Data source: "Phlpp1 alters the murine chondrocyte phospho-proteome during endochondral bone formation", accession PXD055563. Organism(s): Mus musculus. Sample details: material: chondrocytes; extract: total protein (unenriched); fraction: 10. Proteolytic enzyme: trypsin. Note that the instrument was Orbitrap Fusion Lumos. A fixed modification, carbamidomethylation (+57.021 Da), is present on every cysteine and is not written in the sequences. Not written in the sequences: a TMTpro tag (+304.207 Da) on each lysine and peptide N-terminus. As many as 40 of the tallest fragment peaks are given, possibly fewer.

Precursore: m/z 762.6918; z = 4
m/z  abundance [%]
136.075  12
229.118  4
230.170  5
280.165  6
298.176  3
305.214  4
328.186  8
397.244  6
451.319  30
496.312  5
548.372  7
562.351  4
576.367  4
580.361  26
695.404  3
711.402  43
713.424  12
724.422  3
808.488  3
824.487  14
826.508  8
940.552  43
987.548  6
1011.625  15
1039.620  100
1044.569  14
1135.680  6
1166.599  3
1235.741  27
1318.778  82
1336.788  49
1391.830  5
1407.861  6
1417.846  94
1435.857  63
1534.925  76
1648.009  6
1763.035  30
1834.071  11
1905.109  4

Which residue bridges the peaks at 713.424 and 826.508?
Gap: 113.084 | Match: leucine or isoleucine (L/I) | Residue mass: 113.084

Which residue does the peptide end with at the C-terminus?
K = lysine.

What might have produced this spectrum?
{"ALSHLNVPVTVVLDAAVGYIMEK": "99%"}

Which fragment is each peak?
* 136.075 = Imm-Y
* 229.118 = int LD
* 280.165 = int PVT-H2O
* 298.176 = int PVT
* 305.214 = cleaved tag
* 328.186 = int VLD
* 397.244 = int VPVT
* 451.319 = y1
* 496.312 = int PVTVV
* 548.372 = a3
* 562.351 = y2-H2O
* 576.367 = b3
* 580.361 = y2
* 711.402 = y3
* 713.424 = b4
* 824.487 = y4
* 826.508 = b5
* 940.552 = b6
* 987.548 = y5
* 1011.625 = a7
* 1039.620 = b7
* 1044.569 = y6
* 1235.741 = b9
* 1318.778 = b10-H2O
* 1336.788 = b10
* 1407.861 = a11
* 1417.846 = b11-H2O
* 1435.857 = b11
* 1534.925 = b12
* 1648.009 = b13
* 1763.035 = b14
* 1834.071 = b15
* 1905.109 = b16

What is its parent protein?
Translation initiation factor eIF2B subunit alpha (Eif2b1, Q99LC8), residues 167 to 189.

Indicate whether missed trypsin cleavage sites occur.
None present.

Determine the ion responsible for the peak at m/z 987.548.
For m/z 987.548, the assignment is y5: the last 5 residues (YIMEK), charge 1+.

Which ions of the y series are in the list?
y1, y2, y3, y4, y5 and y6.